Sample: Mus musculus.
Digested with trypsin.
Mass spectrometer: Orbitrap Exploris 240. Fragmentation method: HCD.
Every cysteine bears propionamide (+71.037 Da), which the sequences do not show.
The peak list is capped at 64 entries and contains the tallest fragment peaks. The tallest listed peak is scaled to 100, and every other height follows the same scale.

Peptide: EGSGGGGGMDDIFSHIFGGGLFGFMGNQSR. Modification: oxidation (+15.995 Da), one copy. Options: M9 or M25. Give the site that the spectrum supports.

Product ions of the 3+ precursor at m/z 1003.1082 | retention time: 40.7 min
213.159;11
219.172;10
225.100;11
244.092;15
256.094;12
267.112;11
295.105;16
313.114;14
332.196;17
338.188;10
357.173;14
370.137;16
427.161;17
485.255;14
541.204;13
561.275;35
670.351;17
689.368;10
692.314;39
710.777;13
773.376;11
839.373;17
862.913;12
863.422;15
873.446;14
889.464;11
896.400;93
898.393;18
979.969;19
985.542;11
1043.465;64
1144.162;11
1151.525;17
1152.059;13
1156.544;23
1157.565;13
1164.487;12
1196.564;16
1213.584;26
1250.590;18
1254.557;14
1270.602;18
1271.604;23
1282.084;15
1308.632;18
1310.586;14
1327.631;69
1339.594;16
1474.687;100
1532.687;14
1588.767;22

M9 is the site: EGSGGGGGM[Oxidation]DDIFSHIFGGGLFGFMGNQSR. It is M9, and not M25, that fits y_8 at 896.400, y_13 at 1327.631 and y_14 at 1474.687.

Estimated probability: 99%
Interpreted peaks: 225.100 [internal SH] | 256.094 [b_3-H2O] | 313.114 [b_4-H2O] | 370.137 [b_5-H2O] | 427.161 [b_6-H2O] | 541.204 [b_8-H2O] | 561.275 [y_5] | 692.314 [y_6] | 710.777 [b_15^2+] | 839.373 [y_7] | 862.913 [y_16^2+] | 863.422 [y_16^2+ iso1] | 896.400 [y_8] | 979.969 [y_18^2+] | 1043.465 [y_9] | 1151.525 [y_21^2+] | 1156.544 [y_10] | 1196.564 [y_11-NH3] | 1213.584 [y_11] | 1270.602 [y_12] | 1271.604 [y_12 iso1] | 1282.084 [y_24^2+] | 1310.586 [y_25^2+] | 1327.631 [y_13] | 1474.687 [y_14]